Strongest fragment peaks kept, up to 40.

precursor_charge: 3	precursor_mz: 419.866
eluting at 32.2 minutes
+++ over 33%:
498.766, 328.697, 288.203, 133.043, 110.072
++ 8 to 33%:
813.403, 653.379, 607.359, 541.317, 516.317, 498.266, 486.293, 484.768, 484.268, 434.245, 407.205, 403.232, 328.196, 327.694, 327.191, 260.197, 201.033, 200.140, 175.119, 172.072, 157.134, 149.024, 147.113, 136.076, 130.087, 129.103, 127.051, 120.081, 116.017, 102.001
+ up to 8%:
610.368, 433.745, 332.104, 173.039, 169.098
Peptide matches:
1. C(+57.02)GNIC(+57.02)HIDLR | very strong, 99%
Mods: carbamidomethylation on C1 and carbamidomethylation on C5
Calculated monoisotopic mass: 1256.5754 Da
Matched intensity: 39%
Cleavages seen: 7 of 9
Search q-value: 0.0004
Organism: Homo sapiens
Neutral mass: 1256.576 Da
Stretches of unproven order: C1-N3
Peak labels:
ion	m/z
y1 +R	175.119
y2 +L	288.203
y3 +D	403.232
y4 +I	516.317
y5 +H	653.379
y5^2	327.191
y6 +C(+57.02)	813.403
y6^2	407.205
b3 +C(+57.02)GN	332.104
a1	133.043
Imm-H	110.072

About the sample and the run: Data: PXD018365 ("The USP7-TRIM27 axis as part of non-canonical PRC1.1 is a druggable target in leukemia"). Taxonomy: Homo sapiens. The sample: strain: K562; genotype: expressing GFP-RING1B; treatment: vehicle (DMSO); extract: GFP-Trap pull-down. Proteins were cut into peptides with trypsin. The measurements used Q Exactive as the mass spectrometer and HCD for fragmentation.